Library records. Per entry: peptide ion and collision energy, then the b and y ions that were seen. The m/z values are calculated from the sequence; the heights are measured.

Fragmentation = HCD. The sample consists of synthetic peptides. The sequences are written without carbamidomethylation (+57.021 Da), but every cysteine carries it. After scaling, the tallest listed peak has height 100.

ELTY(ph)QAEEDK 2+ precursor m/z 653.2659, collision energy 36
147.113 <38>[y1] 243.134 <22>[b2] 262.140 <75>[y2] 344.182 <3>[b3] 360.164 <1>[y6^2] 391.182 <45>[y3]
520.225 <48>[y4] 532.203 <21>[y8^2] 588.745 <1>[y9^2] 591.262 <100>[y5] 719.321 <52>[y6] 962.350 <68>[y7]
1063.398 <56>[y8] 1176.482 <1>[y9]

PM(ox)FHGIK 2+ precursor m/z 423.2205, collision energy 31
147.113 <100>[y1] 245.095 <33>[b2] 260.197 <15>[y2] 265.115 <8>[b4^2] 293.626 <22>[b5^2] 317.218 <36>[y3]
350.168 <6>[b6^2] 374.694 <5>[y6^2] 392.164 <11>[b3] 454.277 <19>[y4] 529.223 <10>[b4] 586.244 <42>[b5]
601.346 <74>[y5] 699.328 <36>[b6] 748.381 <62>[y6]

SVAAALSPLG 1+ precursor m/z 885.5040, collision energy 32
187.108 <10>[b2] 189.123 <11>[y2] 258.145 <35>[b3] 286.176 <100>[y3] 329.182 <56>[b4] 373.208 <56>[y4]
400.219 <68>[b5] 486.292 <2>[y5] 513.303 <23>[b6] 557.329 <1>[y6] 600.335 <18>[b7] 628.366 <2>[y7]
697.388 <5>[b8]

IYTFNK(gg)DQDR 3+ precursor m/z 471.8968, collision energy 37
175.119 <65>[y1] 277.155 <13>[b2] 290.146 <25>[y2] 388.188 <11>[y5^2] 418.204 <78>[y3] 445.210 <10>[y6^2]
533.231 <100>[y4] 775.369 <60>[y5] 889.412 <79>[y6] 1036.481 <36>[y7] 1137.528 <9>[y8]

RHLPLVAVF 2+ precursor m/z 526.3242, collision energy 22
166.086 <17>[y1] 265.155 <23>[y2] 294.167 <2>[b2] 309.198 <1>[b5^2] 336.192 <5>[y3] 358.732 <15>[b6^2]
394.250 <100>[b7^2] 407.251 <9>[b3] 435.260 <2>[y4] 443.785 <50>[b8^2] 617.388 <5>[b5] 645.397 <7>[y6]
716.457 <17>[b6] 787.494 <65>[b7] 886.562 <12>[b8]

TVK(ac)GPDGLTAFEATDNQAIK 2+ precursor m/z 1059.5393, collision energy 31
147.113 <26>[y1] 201.123 <21>[b2] 260.197 <21>[y2] 331.234 <28>[y3] 371.229 <60>[b3] 428.250 <16>[b4]
459.293 <14>[y4] 573.336 <49>[y5] 604.301 <4>[y11^2] 640.330 <5>[b6] 688.362 <36>[y6] 697.352 <5>[b7]
711.367 <7>[y13^2] 789.410 <47>[y7] 810.436 <5>[b8] 845.918 <7>[y16^2] 860.447 <61>[y8] 874.429 <6>[y17^2]
911.483 <5>[b9] 959.481 <26>[y18^2] 989.490 <71>[y9] 1136.558 <99>[y10] 1207.595 <82>[y11] 1308.643 <100>[y12]
1421.727 <19>[y13] 1478.749 <40>[y14] 1690.828 <22>[y16] 1747.850 <31>[y17]

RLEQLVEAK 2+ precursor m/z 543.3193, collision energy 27
147.113 <23>[y1] 218.150 <64>[y2] 320.692 <4>[b5^2] 347.193 <11>[y3] 370.227 <9>[b6^2] 399.235 <4>[b3]
434.748 <6>[b7^2] 446.261 <5>[y4] 527.294 <9>[b4] 640.378 <23>[b5] 739.446 <37>[b6] 868.489 <100>[b7]
929.530 <4>[y8] 939.526 <39>[b8]

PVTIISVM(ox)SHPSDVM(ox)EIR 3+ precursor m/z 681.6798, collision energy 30
175.119 <16>[y1] 197.128 <95>[b2] 288.203 <28>[y2] 298.176 <72>[b3] 411.260 <23>[b4] 417.246 <2>[y3]
481.734 <10>[y8^2] 524.344 <4>[b5] 550.264 <7>[y9^2] 564.281 <4>[y4] 593.780 <1>[y10^2] 663.349 <19>[y5]
667.297 <13>[y11^2] 716.832 <13>[y12^2] 760.348 <48>[y13^2] 778.376 <5>[y6] 816.890 <67>[y14^2] 857.480 <9>[b8]
865.408 <8>[y7] 873.432 <25>[y15^2] 923.956 <88>[y16^2] 962.461 <100>[y8] 973.490 <15>[y17^2] 1099.520 <11>[y9]
1186.552 <15>[y10] 1333.588 <7>[y11] 1519.688 <2>[y13]

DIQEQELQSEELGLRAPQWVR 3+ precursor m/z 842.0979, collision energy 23
229.118 <40>[b2] 357.177 <60>[b3] 486.219 <40>[b4] 743.321 <20>[b6] 770.915 <80>[y13^2] 834.944 <80>[y14^2]
891.487 <100>[y15^2] 956.008 <100>[y16^2] 1020.037 <100>[y17^2] 1084.558 <100>[y18^2] 1148.588 <40>[y19^2]

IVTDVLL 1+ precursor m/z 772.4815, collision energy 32
213.160 <59>[b2] 245.186 <11>[y2] 314.207 <9>[b3] 429.234 <100>[b4] 528.303 <32>[b5] 641.387 <8>[b6]

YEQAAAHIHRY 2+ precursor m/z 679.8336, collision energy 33
293.113 <50>[b2] 338.182 <28>[y2] 363.196 <11>[y5^2] 421.172 <44>[b3] 434.233 <11>[y7^2] 469.751 <17>[y8^2]
475.241 <67>[y3] 492.209 <17>[b4] 533.781 <22>[y9^2] 563.246 <11>[b5] 588.325 <50>[y4] 589.297 <28>[b10^2]
598.302 <44>[y10^2] 634.283 <6>[b6] 725.384 <78>[y5] 771.342 <22>[b7] 796.421 <89>[y6] 867.458 <100>[y7]
884.426 <11>[b8] 938.495 <94>[y8] 1066.554 <67>[y9] 1195.597 <11>[y10]

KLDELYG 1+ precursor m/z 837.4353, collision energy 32
239.103 <18>[y2] 242.186 <9>[b2] 352.187 <10>[y3] 357.213 <61>[b3] 481.229 <7>[y4] 486.256 <47>[b4]
599.340 <100>[b5] 762.403 <59>[b6]